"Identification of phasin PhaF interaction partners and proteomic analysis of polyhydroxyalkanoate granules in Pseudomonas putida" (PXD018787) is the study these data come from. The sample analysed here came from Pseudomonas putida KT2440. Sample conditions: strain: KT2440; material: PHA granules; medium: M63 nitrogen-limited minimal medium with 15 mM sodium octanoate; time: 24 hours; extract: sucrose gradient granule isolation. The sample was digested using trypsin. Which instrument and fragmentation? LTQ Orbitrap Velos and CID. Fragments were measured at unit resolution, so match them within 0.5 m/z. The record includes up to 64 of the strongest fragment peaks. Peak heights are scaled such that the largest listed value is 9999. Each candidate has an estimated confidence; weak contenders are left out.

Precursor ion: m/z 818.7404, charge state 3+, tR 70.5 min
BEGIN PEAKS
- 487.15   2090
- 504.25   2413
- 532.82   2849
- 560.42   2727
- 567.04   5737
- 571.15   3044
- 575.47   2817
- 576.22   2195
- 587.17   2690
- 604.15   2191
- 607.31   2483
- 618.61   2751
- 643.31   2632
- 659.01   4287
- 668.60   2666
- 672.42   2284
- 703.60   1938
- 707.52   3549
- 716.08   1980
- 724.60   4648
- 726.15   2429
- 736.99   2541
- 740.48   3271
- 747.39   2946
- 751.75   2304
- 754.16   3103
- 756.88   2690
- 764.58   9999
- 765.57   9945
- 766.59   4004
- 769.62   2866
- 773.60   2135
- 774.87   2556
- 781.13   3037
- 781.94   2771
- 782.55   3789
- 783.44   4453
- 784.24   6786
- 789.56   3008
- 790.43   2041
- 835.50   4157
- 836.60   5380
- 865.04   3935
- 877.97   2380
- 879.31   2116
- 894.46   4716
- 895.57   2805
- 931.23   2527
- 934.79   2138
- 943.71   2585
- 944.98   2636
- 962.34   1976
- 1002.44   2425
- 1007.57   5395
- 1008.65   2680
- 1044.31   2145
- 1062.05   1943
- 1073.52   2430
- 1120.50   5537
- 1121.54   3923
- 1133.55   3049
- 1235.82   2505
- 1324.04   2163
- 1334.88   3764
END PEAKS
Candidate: ALFEAYQALIDSPEAAGFDVAQK (confidence 99%)
Mods: none | Precursor mass error: -4.9 ppm | Intensity explained: 37% | Protein: oligopeptidase A (prlC, Q88RN3) | Precursor neutral mass: 2453.199 Da
Ions assigned:
y7: 764.58
y11^2: 567.04
b10: 1120.50
b9: 1007.57
b8: 894.46
y14^2: 724.60
y8: 835.50
b10 iso1: 1121.54
y13: 1334.88
y6: 707.52
y15^2: 781.13
y7-NH3: 747.39
b8 iso1: 895.57
b11^2: 618.61
y5: 560.42
b9 iso1: 1008.65
b14^2: 774.87
b11: 1235.82
y18^2: 962.34
y20^2: 1062.05